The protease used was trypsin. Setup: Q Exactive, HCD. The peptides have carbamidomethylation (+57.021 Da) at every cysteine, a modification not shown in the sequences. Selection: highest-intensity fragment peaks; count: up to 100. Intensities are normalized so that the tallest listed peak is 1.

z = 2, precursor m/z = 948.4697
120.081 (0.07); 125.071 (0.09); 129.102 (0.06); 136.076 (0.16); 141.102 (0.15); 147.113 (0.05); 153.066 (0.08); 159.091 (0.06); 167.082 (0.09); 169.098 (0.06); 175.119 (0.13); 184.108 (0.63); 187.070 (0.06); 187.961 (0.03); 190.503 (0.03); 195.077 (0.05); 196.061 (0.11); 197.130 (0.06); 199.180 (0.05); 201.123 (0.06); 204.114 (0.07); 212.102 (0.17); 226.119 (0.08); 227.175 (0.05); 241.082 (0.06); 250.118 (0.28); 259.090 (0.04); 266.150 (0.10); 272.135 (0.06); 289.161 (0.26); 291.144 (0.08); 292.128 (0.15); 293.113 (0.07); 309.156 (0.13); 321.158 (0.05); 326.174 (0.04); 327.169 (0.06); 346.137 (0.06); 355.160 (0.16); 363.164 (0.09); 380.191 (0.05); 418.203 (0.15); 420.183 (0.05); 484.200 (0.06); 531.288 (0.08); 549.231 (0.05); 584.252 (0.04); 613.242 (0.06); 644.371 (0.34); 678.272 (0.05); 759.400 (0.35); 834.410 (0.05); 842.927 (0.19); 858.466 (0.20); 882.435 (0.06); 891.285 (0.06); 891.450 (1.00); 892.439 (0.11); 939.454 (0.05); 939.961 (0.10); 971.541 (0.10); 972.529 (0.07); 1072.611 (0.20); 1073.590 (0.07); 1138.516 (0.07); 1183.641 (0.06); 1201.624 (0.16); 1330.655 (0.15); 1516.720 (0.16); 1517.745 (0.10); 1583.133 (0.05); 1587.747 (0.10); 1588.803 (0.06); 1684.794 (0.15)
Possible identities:
1. NPPAGEEETLVDLLENR (confidence 0.99)
Modifications: none | Chemical formula: C80H130N22O31 | Monoisotopic mass: 1894.9272 Da | Cleavages seen: 14 of 16 | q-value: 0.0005 | Stretches of unproven order: G5-E7
Peak identities:
141.10	internal PA-CO
169.10	internal PA
175.12	y1
184.11	a2
187.07	internal GE
195.08	b2-NH3
199.18	internal LL-CO
212.10	b2
226.12	internal PAG
227.18	internal LL
241.08	internal EE-H2O
259.09	internal EE
266.15	internal PPA
272.14	y2-NH3
289.16	y2
291.14	b3-H2O
292.13	b3-NH3
309.16	b3
355.16	internal PAGE
363.16	b4-NH3
380.19	b4
418.20	y3
420.18	b5-NH3
484.20	internal PAGEE
531.29	y4
549.23	b6-NH3
613.24	internal PAGEEE
644.37	y5
678.27	b7-NH3
759.40	y6
834.41	y15-NH3(2+)
842.93	y15(2+)
858.47	y7
882.44	y16-H2O(2+)
891.45	y16(2+)
939.45	prec-H2O(2+)
939.96	prec-NH3(2+)
971.54	y8
1072.61	y9
1183.64	y10-H2O
1201.62	y10